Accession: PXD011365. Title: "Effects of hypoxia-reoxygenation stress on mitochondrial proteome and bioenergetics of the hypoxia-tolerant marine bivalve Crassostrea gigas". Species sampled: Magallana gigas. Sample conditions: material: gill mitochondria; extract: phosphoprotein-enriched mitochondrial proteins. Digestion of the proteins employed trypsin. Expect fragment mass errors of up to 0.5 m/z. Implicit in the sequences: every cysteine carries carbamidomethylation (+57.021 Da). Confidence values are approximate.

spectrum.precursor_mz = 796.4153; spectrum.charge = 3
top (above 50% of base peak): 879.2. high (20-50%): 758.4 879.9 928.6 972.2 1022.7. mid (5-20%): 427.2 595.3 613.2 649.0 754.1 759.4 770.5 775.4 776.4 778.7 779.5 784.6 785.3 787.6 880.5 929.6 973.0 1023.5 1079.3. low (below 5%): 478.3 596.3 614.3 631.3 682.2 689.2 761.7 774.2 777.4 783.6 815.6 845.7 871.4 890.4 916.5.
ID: ETLTSVYSPLPAEKIPADSSPGK
Confidence: highly likely
Other possibilities: none
Mods: none; Elemental formula: C106H171N25O37; Calculated monoisotopic mass: 2386.2268 Da; Precursor mass error: -1.1 ppm; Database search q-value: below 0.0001; Order taken from the database: E1-T2, Y7-S8, P9-L10, A12-K14, P16-K23
Peak annotations:
  595.3 b11(2+)
  613.2 b6-H2O
  614.3 b6-H2O+i
  631.3 b6
  649.0 y13(2+)
  754.1 y15(2+)
  758.4 y8
  759.4 y8+i
  776.4 b7-H2O
  777.4 b7-H2O+i
  815.6 b15(2+)
  871.4 y9
  879.2 y17(2+)
  928.6 y18(2+)
  972.2 y19(2+)
  1022.7 y20(2+)
  1079.3 y21(2+)